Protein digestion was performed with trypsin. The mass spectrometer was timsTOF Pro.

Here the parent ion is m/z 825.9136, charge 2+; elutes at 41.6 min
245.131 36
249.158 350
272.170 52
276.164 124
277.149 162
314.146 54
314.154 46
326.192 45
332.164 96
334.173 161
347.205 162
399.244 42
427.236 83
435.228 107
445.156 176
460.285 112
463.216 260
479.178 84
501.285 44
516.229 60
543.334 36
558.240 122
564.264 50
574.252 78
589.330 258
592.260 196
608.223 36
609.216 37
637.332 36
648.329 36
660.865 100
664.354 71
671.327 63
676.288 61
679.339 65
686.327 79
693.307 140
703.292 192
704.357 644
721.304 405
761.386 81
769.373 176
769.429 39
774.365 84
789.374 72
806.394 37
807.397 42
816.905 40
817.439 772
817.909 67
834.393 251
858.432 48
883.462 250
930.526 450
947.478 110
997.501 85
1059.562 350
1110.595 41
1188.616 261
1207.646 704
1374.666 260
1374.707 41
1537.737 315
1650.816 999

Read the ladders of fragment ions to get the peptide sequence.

For the precursor at m/z 825.9136 in charge state 2+, the neutral mass is 1649.813 Da.

Starting from water plus a proton (19.018), the y series reads from the C-terminus:
y2 276.164: +257.146 = a gap that may be E + K, or R + T (this step gives no order)
y3 347.205: +71.041 = A
y4 460.285: +113.080 = L/I
y5 589.330: +129.045 = E
y6 704.357: +115.027 = D
y7 817.439: +113.082 = L/I
y8 930.526: +113.087 = L/I
y9 1059.562: +129.036 = E
y10 1188.616: +129.054 = E
y12 1374.666: +186.050 = a gap that may be A + D, or E + G (this step gives no order)
y13 1537.737: +163.071 = Y
From the last y ion up to MH+: 113.08 = L/I

b series read N-terminus first; origin at a proton (1.007):
b2 277.149: +276.142 = a gap that may be L/I + Y (this step gives no order)
b3 334.173: +57.024 = G
b4 463.216: +129.043 = E
b5 592.260: +129.044 = E
b6 721.304: +129.044 = E
b7 834.393: +113.089 = L/I
b8 947.478: +113.085 = L/I

So far the sequence reads LYGEEELLDELA{257.146}, with masses in place of the unread parts. Any L could be I.

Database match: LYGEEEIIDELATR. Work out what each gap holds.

TR weighs 257.149, for the gap of 257.146.
Total: 1649.815 Da calculated, 1649.813 Da from the precursor.

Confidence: 0.99
Marked peaks:
249.158 a2
276.164 y2
277.149 b2
334.173 b3
347.205 y3
445.156 int. GEEE
460.285 y4
463.216 b4
479.178 int. YGEE
564.264 a5
574.252 b5-H2O
589.330 y5
592.260 b5
679.339 y12-NH3^2+
693.307 a6
703.292 b6-H2O
704.357 y6
721.304 b6
769.373 y13^2+
806.394 a7
816.905 precursor-H2O^2+
817.439 y7
834.393 b7
930.526 y8
947.478 b8
1059.562 y9
1188.616 y10
1374.666 y12
1537.737 y13
1650.816 precursor
Likely interfering peptide: MLSLPLNPENTGLPR, charge 2, m/z 826.44; its peaks: b2 245.131, y2 272.170, b3 332.164, b7 769.429, y8 883.462, y9 997.501, y10 1110.595, y11 1207.646